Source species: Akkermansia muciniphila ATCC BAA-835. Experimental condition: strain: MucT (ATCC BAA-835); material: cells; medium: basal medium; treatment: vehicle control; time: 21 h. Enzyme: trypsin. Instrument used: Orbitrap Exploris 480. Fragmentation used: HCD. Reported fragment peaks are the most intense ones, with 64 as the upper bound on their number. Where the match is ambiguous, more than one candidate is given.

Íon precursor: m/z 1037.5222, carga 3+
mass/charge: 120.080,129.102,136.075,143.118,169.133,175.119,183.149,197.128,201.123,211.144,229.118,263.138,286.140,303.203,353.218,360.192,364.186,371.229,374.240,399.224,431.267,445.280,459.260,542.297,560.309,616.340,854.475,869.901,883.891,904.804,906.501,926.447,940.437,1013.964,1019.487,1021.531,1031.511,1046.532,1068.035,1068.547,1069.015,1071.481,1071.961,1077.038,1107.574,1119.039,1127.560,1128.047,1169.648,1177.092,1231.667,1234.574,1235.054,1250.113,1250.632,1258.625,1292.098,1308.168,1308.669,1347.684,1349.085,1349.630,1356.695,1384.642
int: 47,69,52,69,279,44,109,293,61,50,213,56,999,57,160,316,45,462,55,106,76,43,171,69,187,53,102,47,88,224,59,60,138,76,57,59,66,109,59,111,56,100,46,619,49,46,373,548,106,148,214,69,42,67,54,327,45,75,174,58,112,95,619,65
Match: LDGLPVYVTPGSCGLGT[Dehydrated]LSM[Oxidation]FLNTCKAAGVK (very weak); else LDGLPVYVTPGSCGLGTLSM[Oxidation]FLNT[Dehydrated]CKAAGVK (very weak); else LDGLPVYVTPGS[Dehydrated]CGLGTLSM[Oxidation]FLNTCKAAGVK (very weak); else LDGLPVYVTPGSCGLGTLS[Dehydrated]M[Oxidation]FLNTCKAAGVK (very weak)
Localization is not certain.
Measured neutral mass: 3109.545 Da
Peak annotations for the leading candidate: 120.080 (imm(F)) | 129.102 (y1-H2O) | 136.075 (imm(Y)) | 169.133 (internal PV-CO) | 183.149 (internal LP-CO) | 197.128 (internal PV) | 201.123 (a2) | 211.144 (internal LP) | 229.118 (b2) | 263.138 (internal VY) | 286.140 (b3) | 303.203 (y3) | 360.192 (internal PVY) | 364.186 (internal YVT) | 371.229 (a4) | 374.240 (y4) | 399.224 (b4) | 445.280 (y5) | 459.260 (internal PVYV) | 560.309 (internal PVYVT) | 1019.487 (y21-H2O++) | 1031.511 (prec-H2O+++) | 1068.035 (y22-H2O++) | 1077.038 (y22++) | 1119.039 (y23-NH3++) | 1127.560 (y23++) | 1177.092 (y24++) | 1250.113 (y25-NH3++) | 1258.625 (y25++) | 1308.168 (y26++) | 1308.669 (y26++ 13C) | 1347.684 (y27-H2O++) | 1356.695 (y27++)